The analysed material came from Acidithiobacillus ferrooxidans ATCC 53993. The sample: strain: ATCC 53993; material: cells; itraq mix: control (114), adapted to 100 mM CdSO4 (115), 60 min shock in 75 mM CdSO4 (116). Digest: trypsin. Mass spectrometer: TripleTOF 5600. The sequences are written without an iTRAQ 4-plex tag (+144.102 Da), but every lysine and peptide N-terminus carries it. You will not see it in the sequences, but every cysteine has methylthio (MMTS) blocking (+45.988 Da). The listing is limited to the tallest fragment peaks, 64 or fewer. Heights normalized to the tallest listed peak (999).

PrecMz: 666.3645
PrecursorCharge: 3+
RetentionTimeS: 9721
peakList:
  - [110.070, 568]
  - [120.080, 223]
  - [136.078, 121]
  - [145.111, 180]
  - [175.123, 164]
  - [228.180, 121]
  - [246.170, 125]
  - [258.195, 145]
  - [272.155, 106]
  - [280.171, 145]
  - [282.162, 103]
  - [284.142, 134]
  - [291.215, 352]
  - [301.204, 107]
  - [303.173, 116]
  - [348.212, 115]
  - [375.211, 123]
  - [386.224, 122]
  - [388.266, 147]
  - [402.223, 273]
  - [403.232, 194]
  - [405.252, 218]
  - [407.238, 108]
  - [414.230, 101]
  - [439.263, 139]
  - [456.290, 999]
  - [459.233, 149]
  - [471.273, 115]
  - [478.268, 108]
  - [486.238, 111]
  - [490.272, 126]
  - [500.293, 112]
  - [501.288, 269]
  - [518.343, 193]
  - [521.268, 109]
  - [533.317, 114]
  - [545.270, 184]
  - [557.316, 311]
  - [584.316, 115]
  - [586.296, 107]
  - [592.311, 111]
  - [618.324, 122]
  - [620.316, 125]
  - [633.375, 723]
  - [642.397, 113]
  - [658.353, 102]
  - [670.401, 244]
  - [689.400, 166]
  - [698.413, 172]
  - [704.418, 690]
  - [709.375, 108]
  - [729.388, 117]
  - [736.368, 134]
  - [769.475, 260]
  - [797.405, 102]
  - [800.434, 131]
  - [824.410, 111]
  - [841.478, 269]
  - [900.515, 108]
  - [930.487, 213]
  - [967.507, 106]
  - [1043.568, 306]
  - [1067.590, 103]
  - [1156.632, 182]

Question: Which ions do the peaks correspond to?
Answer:
175.123  y1 +R
456.290  y4 +PAL
930.487  y8
1043.568  y9 +L
1156.632  y10 +L
258.195  b1 +L
518.343  b3 +FI
633.375  b4 +D
704.418  b5 +A
841.478  b6 +H
439.263  y4-NH3
110.070  imm(H)
120.080  imm(F)
145.111  tag ion

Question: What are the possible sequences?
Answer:
- LFIDAHLLMLDDPALR (very high)

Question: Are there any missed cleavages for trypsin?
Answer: Zero.

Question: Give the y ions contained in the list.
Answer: y1, y4, y8, y9 and y10.